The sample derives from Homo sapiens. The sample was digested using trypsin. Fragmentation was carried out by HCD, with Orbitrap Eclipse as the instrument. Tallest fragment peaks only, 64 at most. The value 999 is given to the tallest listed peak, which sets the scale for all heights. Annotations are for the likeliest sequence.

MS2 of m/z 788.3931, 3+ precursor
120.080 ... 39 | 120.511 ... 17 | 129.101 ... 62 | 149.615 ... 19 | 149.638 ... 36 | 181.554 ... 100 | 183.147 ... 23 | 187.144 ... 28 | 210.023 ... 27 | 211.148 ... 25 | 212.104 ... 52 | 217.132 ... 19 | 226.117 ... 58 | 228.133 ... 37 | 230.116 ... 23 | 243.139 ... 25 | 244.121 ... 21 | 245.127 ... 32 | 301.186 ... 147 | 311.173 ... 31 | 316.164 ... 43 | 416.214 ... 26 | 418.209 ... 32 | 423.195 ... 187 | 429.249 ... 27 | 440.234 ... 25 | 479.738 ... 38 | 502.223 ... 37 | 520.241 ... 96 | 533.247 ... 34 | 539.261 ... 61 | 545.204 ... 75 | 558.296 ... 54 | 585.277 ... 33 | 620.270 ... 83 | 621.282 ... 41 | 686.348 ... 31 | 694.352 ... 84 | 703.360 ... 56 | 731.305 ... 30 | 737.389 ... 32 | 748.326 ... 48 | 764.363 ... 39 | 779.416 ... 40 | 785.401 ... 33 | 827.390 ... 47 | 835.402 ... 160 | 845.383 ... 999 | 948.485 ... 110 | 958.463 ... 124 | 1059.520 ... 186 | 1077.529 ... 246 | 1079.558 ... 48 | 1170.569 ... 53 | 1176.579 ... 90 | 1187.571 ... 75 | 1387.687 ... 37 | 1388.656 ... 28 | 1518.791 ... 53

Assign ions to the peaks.
301.186 y3, 416.214 y4, 620.270 y6, 748.326 y7, 845.383 y8, 423.195 y8++, 958.463 y9, 479.738 y9++, 1059.520 y10, 1187.571 y11, 520.241 b4, 764.363 b6, 835.402 b7, 418.209 b7++, 948.485 b8, 1077.529 b9, 539.261 b9++, 1176.579 b10, 703.360 b12++, 1518.791 b13, 129.101 y1-H2O, 731.305 y7-NH3, 1170.569 y11-NH3, 585.277 y11-H2O++, 226.117 b2-H2O, 502.223 b4-H2O, 1387.687 b12-H2O, 1388.656 b12-NH3, 694.352 b12-H2O++, 212.104 internal-QT-H2O, 217.132 internal-FP-CO, 228.133 internal-VQ, 230.116 internal-QT, 245.127 internal-FP, 316.164 internal-PFA, 429.249 internal-PFAL, 545.204 internal-PQTCD, 558.296 internal-PFALE, 120.080 imm. F

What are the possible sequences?
KDEFPFALEVQTLPQTCDGPK 99%

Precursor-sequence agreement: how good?
The mass error is +2.5 ppm, as the calculated m/z is 788.3911.

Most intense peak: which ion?
m/z: 845.383 | Ion: y8 | Description: the last 8 residues (PQTCDGPK), charge 1+

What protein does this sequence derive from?
Alpha-2-macroglobulin (A2M, Q7SIH1, Bos taurus), residues 1373 to 1393.

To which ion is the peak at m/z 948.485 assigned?
Assignment for m/z 948.485: b8, i.e. the first 8 residues (KDEFPFAL), charge 1+.